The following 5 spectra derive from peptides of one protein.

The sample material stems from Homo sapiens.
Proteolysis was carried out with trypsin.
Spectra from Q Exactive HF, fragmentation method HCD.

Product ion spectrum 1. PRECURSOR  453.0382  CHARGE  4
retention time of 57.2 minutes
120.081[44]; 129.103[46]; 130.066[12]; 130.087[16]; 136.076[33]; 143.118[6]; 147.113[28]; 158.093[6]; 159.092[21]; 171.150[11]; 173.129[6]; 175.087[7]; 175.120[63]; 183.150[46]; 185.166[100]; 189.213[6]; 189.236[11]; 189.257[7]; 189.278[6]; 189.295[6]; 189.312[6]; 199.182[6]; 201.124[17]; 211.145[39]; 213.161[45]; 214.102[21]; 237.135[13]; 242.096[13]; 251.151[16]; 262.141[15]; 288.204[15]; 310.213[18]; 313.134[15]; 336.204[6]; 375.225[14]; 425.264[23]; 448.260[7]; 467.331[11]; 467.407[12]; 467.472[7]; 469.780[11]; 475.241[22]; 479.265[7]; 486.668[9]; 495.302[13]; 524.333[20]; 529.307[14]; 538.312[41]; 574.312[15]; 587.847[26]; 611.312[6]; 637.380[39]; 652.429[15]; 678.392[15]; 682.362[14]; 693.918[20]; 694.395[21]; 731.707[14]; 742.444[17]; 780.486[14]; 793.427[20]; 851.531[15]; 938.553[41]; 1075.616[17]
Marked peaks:
y1 +R 175.120
y2 +L 288.204
y3 +H 425.264
y4 +V 524.333
y5 +K 652.429
y6 +Q 780.486
y7 +A 851.531
y8 +S 938.553
y8++ 469.780
y9 +H 1075.616
y9++ 538.312
y10++ +V 587.847
y11++ +V 637.380
y12++ +L 693.918
y13++ +P 742.444
y13+++ 495.302
b2 +LV 213.161
y1-NH3 158.093
y9-H2O++ 529.307
a2 185.166
int IP-CO 183.150
int IP 211.145
int VH 237.135
int HL 251.151
int VIP 310.213
int VVH 336.204
Peptide matches:
  LVIPLVVHSAQKVHLR 0.99

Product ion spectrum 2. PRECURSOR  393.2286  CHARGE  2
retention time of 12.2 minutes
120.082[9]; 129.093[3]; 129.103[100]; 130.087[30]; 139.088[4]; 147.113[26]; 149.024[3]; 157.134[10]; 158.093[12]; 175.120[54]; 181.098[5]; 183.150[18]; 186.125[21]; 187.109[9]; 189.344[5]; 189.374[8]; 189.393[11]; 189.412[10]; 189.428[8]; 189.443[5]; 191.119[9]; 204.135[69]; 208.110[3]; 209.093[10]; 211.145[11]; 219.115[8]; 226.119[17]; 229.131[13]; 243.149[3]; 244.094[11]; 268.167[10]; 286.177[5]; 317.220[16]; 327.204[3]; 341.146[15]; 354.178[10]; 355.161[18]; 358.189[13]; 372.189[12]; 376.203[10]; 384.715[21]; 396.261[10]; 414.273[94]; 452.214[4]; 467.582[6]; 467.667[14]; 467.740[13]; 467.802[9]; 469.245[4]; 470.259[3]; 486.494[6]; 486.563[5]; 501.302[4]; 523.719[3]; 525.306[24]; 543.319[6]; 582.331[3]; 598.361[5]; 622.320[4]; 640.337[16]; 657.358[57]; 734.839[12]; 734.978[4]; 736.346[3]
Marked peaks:
y1 +K 147.113
y2 +G 204.135
y3 +L 317.220
y4 +P 414.273
y5 +E 543.319
y6 +N 657.358
b2 +KN 243.149
b3 +E 372.189
b4 +P 469.245
b5 +L 582.331
y1-H2O 129.103
y1-NH3 130.087
y2-H2O 186.125
y2-NH3 187.109
y4-H2O 396.261
y5-H2O 525.306
y6-NH3 640.337
b2-NH3 226.119
b3-H2O 354.178
b3-NH3 355.161
b4-NH3 452.214
b6-NH3 622.320
precursor-NH3++ 384.715
int PL-CO 183.150
int PL 211.145
int NE 244.094
int PLG 268.167
int NEP 341.146
Peptide matches:
  KNEPLGK 0.99

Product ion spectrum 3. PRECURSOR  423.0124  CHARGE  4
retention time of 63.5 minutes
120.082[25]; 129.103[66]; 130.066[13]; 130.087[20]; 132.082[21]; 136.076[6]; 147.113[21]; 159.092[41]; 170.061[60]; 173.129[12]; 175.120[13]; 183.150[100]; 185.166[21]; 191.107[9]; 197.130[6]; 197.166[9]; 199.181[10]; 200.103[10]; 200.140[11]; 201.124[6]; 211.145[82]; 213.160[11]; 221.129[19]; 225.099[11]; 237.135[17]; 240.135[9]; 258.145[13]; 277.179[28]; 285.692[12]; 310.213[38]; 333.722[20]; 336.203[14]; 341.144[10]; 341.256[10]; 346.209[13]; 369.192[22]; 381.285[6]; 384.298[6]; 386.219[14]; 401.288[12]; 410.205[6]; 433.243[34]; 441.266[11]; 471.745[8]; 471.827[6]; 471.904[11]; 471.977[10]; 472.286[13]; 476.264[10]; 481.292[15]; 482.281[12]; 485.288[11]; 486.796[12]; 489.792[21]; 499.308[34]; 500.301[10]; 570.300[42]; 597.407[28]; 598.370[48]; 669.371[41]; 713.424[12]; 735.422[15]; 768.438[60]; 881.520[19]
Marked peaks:
y1 +K 147.113
y3 +AQ 346.209
y4 +S 433.243
y5 +H 570.300
y6 +V 669.371
y7 +V 768.438
y8 +L 881.520
y8++ 441.266
y9++ +P 489.792
b3 +WAK 386.219
b4 +L 499.308
b5 +V 598.370
b13+++ 472.286
y1-H2O 129.103
y1-NH3 130.087
y2-NH3 258.145
b3-NH3 369.192
b4-H2O 481.292
b4-NH3 482.281
int VIP 310.213
int VVH 336.203
int KLV 341.256
W immonium 159.092
Peptide matches:
  WAKLVIPLVVHSAQK 0.99

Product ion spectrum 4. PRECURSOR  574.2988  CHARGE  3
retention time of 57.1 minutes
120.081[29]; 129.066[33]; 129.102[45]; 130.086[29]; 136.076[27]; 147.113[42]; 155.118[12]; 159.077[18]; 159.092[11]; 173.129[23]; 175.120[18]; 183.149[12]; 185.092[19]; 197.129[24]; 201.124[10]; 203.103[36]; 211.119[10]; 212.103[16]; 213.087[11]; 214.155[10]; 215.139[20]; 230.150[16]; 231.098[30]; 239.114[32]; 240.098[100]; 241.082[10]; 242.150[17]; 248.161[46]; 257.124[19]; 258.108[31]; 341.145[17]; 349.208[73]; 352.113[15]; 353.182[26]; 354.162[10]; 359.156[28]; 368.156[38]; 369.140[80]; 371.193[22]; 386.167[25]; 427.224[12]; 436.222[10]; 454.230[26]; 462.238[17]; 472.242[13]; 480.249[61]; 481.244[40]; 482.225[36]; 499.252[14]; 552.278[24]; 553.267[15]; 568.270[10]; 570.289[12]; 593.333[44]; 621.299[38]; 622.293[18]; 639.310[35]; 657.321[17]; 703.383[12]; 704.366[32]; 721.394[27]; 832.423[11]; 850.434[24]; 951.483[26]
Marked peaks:
y1 +K 147.113
y2 +T 248.161
y3 +T 349.208
y4 +M 480.249
y5 +L 593.333
y6 +Q 721.394
y7 +E 850.434
y8 +T 951.483
b2 +QQ 257.124
b3 +E 386.167
b4 +I 499.252
b5 +A 570.289
b6 +S 657.321
y1-H2O 129.102
y1-NH3 130.086
y2-H2O 230.150
y4-H2O 462.238
y6-H2O 703.383
y6-NH3 704.366
y7-H2O 832.423
b2-H2O 239.114
b2-NH3 240.098
b3-H2O 368.156
b3-NH3 369.140
b4-H2O 481.244
b4-NH3 482.225
b5-H2O 552.278
b5-NH3 553.267
b6-H2O 639.310
int AS 159.077
int SI-CO 173.129
int TT-H2O 185.092
int IT-H2O 197.129
int SI 201.124
int TT 203.103
int TE-H2O 213.087
int QL-CO 214.155
int IT 215.139
int TE 231.098
int QL 242.150
int QE 258.108
int TEQ-H2O 341.145
int QEI-H2O 353.182
int TEQ 359.156
int QEI 371.193
int ITEQ 472.242
Peptide matches:
  QQEIASITEQLMTTK 0.99

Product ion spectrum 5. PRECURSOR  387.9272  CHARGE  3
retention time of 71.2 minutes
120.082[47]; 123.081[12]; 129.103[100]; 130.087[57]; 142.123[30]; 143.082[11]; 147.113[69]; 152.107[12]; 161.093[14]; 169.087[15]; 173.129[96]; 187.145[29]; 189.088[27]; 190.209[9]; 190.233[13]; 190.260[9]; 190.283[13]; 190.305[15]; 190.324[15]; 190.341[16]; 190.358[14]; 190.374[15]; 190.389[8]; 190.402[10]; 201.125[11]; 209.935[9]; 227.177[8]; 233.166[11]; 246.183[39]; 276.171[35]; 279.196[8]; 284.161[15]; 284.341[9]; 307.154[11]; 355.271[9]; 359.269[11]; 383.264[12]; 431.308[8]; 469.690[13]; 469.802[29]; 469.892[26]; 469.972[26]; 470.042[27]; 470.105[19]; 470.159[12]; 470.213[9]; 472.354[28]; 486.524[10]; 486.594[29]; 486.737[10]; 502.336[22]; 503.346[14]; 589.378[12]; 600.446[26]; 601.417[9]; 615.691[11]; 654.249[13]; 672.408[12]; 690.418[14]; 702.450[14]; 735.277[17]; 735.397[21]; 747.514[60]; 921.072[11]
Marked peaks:
y1 +K 147.113
y2 +V 246.183
y3 +I 359.269
y4 +L 472.354
y5 +K 600.446
y6 +F 747.514
b6 690.418
y1-H2O 129.103
y1-NH3 130.087
b3-H2O 284.161
b6-H2O 672.408
a2 187.145
int KLI 355.271
F immonium 120.082
Peptide matches:
  LTSLFKLIVK 0.99

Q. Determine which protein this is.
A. Telomere-associated protein RIF1 (RIF1, Q5UIP0).